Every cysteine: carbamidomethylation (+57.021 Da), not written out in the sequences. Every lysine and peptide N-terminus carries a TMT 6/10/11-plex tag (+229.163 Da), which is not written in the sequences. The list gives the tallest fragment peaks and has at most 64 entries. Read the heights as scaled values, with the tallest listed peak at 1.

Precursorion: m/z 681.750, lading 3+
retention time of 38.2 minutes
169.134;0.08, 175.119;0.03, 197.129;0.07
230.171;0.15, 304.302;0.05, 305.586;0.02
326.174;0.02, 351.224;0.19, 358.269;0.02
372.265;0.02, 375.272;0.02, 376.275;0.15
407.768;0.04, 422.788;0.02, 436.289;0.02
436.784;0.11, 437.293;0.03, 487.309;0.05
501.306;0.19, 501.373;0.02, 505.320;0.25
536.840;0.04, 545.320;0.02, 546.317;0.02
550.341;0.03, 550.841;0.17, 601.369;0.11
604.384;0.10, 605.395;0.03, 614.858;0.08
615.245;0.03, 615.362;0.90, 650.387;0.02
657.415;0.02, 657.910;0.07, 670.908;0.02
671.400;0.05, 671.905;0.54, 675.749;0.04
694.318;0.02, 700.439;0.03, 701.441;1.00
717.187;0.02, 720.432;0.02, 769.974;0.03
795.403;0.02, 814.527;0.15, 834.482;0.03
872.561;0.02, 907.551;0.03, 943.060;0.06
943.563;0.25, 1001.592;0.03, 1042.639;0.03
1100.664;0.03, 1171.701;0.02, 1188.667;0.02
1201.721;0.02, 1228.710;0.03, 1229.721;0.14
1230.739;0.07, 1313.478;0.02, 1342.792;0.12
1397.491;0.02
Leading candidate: GKVEEVELPVEK (99%)
Modifications: only the fixed ones
Elemental formula: C84[13C]12H162N17[15N]3O27
Share of listed intensity explained: 82%
Backbone bonds with an ion: 9 of 11
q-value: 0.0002
Precursor neutral mass: 2042.228 Da
Explained peaks:
- internal PV-28, 169.134
- internal PV, 197.129
- whole tag, 230.171
- internal PVE, 326.174
- y4(2+), 351.224
- b3(2+), 372.265
- y1, 376.275
- y5(2+), 407.768
- b4(2+), 436.784
- y2-18, 487.309
- b5(2+), 501.306
- y2, 505.320
- b6(2+), 550.841
- y3, 604.384
- b7(2+), 615.362
- b8(2+), 671.905
- p-18(3+), 675.749
- y4, 701.441
- b9(2+), 720.432
- b10(2+), 769.974
- y5, 814.527
- b11(2+), 834.482
- b4, 872.561
- y6, 943.563
- b5, 1001.592
- y7, 1042.639
- b6, 1100.664
- a7, 1201.721
- b7, 1229.721
- b8, 1342.792

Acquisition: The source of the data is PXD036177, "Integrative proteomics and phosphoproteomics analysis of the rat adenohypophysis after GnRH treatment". The sample analysed here came from Rattus norvegicus. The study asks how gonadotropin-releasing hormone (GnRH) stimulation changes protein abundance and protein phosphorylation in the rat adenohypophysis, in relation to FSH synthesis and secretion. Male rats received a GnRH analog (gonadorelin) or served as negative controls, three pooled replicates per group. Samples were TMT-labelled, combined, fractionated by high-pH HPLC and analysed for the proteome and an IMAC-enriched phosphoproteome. Experimental condition: material: adenohypophysis; multiplexed conditions: negative control and GnRH (gonadorelin) treated. Peptides were generated by digestion with trypsin. Fragmentation by HCD; spectra measured on Q Exactive HF.